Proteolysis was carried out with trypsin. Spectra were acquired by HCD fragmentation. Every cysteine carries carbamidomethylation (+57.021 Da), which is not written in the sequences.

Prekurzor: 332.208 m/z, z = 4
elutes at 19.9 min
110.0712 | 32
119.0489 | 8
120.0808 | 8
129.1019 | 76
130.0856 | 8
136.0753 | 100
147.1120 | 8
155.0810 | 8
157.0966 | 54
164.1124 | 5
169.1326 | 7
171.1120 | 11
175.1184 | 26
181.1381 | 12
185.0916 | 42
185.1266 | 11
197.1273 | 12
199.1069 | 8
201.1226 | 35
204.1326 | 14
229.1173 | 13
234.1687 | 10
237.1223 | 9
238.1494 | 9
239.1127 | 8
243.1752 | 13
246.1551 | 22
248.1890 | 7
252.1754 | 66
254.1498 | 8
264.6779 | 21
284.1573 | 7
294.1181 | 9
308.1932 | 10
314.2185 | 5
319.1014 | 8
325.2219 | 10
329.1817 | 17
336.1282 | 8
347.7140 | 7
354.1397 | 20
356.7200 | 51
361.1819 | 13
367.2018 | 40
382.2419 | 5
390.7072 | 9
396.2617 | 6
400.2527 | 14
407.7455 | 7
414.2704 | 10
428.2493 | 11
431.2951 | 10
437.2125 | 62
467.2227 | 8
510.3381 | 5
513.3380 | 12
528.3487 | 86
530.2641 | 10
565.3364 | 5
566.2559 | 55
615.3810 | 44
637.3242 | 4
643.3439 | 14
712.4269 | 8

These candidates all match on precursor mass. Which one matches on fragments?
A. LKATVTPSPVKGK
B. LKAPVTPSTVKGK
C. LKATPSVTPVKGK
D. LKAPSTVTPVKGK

It is A, LKATVTPSPVKGK.

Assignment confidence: high
Fragment matches: 528.3487 y(5) | 129.1019 y(1)-18 | 356.7200 y(7)^2 | 615.3810 y(6) | 264.6779 y(5)^2 | 204.1326 y(2) | 400.2527 int(KATV) | 513.3380 b(5) | 325.2219 int(PVK) | 308.1932 y(6)^2 | 414.2704 b(4) | 431.2951 y(4) | 238.1494 y(7)^3 | 130.0856 y(1)-17 | 712.4269 y(7) | 147.1120 y(1) | 284.1573 int(SPV) | 347.7140 b(7)-17^2 | 396.2617 b(4)-18 | 314.2185 y(3)-18 | 382.2419 int(PVKG)